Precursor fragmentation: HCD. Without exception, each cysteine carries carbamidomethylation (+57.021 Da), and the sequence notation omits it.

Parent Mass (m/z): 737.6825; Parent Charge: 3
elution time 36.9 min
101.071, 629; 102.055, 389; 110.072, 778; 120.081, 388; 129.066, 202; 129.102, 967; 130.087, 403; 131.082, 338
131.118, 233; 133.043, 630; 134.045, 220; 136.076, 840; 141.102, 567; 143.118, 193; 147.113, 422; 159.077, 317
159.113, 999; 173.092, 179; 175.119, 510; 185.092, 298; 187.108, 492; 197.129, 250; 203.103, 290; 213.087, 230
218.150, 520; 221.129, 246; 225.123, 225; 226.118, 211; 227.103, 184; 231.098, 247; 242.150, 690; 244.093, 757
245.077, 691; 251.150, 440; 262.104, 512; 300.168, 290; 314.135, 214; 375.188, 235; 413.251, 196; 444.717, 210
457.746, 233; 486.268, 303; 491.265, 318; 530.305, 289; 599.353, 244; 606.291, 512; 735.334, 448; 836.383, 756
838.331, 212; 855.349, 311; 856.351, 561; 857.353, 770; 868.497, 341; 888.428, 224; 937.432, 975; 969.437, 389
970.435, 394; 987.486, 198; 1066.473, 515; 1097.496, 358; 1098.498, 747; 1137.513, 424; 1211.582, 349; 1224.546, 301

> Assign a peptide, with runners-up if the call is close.
NSVGKIECVSAETTEDCIAK
Reliability: firm

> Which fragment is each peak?
ion	m/z
immonium E	102.055
y1-H2O	129.102
y1-NH3	130.087
immonium C(cam)	133.043
y1	147.113
y2	218.150
b8++	444.717
b5	486.268
y4	491.265
b6	599.353
y5	606.291
y6	735.334
y7	836.383
b8	888.428
y8	937.432
b9	987.486
y9	1066.473
y10	1137.513
y11	1224.546

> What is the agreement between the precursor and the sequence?
The deviation from the calculated m/z of 737.6804 is +2.8 ppm.

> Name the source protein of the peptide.
Serotransferrin (TF, P02787), residues 380 to 399.

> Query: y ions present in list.
y1, y2, y4, y5, y6, y7, y8, y9, y10 and y11.